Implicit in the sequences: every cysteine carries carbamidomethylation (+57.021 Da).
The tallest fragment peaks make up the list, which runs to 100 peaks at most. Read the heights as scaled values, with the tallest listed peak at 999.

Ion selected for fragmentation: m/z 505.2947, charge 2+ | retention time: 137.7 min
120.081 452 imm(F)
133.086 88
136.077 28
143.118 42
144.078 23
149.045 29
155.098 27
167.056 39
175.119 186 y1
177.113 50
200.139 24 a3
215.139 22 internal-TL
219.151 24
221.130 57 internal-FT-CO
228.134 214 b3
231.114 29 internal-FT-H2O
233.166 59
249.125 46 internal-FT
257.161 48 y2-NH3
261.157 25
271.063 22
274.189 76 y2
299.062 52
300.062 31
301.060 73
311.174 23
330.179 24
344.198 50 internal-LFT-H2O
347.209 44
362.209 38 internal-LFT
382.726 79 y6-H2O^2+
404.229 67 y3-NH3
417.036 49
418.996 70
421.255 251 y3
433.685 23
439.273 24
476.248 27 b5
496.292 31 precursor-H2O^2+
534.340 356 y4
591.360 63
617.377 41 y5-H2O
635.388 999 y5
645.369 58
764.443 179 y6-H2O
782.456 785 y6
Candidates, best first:
- GGLFTLFVR, 0.99
Modified residues: none
Elemental formula: C49H76N12O11
Calculated monoisotopic mass: 1008.5757 Da
Precursor error: -0.8 ppm
Cleavages seen: 6 of 8
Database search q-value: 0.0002
From protein: Cytochrome b-c1 complex subunit 2, mitochondrial (QCR2, P07257)
Residues: 282-290
Species: Saccharomyces cerevisiae
Measured neutral mass: 1008.575 Da
Cleavage: one end was not made by the enzyme
Residues whose order the peaks leave open: G1-L3

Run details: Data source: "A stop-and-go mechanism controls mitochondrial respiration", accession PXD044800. organism=Saccharomyces cerevisiae. The sample: material: mitochondria. The proteins underwent trypsin digestion. Instrument used: Orbitrap Exploris 480.